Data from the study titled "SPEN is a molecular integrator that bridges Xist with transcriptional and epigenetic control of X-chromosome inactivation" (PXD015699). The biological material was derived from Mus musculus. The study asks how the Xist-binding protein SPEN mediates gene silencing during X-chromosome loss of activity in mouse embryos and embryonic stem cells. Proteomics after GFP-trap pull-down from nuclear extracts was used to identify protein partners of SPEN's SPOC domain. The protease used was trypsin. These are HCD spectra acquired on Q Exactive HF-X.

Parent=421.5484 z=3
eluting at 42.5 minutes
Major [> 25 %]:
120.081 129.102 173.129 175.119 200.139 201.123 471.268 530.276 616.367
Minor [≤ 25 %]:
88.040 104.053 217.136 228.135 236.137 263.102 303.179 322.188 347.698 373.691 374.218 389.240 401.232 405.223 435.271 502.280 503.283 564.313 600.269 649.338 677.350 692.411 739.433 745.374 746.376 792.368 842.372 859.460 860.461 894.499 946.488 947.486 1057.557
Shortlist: {"RMLEFDPAQR": 0.99}
PTMs: none | Share of listed intensity explained: 42% | Bonds covered: 7 of 9 | Source protein: Dual specificity protein kinase CLK3 (Clk3, O35492) | Protein positions: 451-460 | Protein's organism: Mus musculus | Order taken from the database: R1-L3
Peak assignments: 88.040 -> imm. D, 104.053 -> imm. M, 120.081 -> imm. F, 175.119 -> y(1), 201.123 -> b(3)++, 236.137 -> y(4)++, 303.179 -> y(2), 374.218 -> y(3), 401.232 -> b(3), 471.268 -> y(4), 502.280 -> a(4), 530.276 -> b(4), 677.350 -> b(5), 792.368 -> b(6)